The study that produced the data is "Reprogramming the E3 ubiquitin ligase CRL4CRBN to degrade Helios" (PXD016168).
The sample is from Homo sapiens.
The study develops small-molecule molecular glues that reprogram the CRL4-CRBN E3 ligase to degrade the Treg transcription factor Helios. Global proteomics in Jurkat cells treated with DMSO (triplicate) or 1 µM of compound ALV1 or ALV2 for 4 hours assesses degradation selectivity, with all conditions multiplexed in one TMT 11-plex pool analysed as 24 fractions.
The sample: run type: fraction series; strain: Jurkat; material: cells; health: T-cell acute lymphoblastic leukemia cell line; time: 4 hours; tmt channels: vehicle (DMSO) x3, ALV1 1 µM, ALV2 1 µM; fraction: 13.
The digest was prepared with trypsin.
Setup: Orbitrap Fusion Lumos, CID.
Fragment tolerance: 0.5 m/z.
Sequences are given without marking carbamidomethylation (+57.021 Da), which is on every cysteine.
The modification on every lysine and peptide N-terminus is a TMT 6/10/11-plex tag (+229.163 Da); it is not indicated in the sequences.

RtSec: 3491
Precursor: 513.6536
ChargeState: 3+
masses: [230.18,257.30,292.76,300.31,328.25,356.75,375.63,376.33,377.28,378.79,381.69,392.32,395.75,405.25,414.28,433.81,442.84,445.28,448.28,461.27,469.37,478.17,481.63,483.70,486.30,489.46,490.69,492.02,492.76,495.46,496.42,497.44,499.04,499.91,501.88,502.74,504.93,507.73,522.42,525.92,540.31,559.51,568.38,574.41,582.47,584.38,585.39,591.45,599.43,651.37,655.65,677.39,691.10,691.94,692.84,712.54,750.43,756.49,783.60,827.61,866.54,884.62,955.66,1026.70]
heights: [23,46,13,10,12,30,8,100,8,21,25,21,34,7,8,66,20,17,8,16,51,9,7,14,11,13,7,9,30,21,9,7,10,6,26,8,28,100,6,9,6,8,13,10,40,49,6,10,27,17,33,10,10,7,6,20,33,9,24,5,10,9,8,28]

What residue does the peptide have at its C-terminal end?
K, that is, lysine.

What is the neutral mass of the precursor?
Result 1537.939 Da; calc: (m/z − 1.00728) × 3.

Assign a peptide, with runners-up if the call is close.
QQLLATAAHK [very high, 99%]

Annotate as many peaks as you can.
[(257.30, "y2++"), (292.76, "y3++"), (328.25, "y4++"), (376.33, "y1"), (377.28, "y1 M+1"), (378.79, "y5++"), (392.32, "b5++"), (405.25, "y6-H2O++"), (414.28, "y6++"), (433.81, "b6-H2O++"), (442.84, "b6++"), (469.37, "b7-H2O++ or b2-NH3"), (486.30, "b2"), (504.93, "b8-H2O++"), (507.73, "prec-H2O+++"), (582.47, "b9++ or b3-NH3"), (584.38, "y3"), (585.39, "y3 M+1"), (591.45, "y9++"), (599.43, "b3"), (655.65, "y4"), (712.54, "b4"), (756.49, "y5"), (783.60, "b5"), (827.61, "y6"), (884.62, "b6"), (955.66, "b7"), (1026.70, "b8")]

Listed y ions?
y1, y2, y3, y4, y5, y6 and y9.

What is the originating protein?
ATP-dependent DNA helicase Q5 (RECQL5, O94762), residues 750 to 759.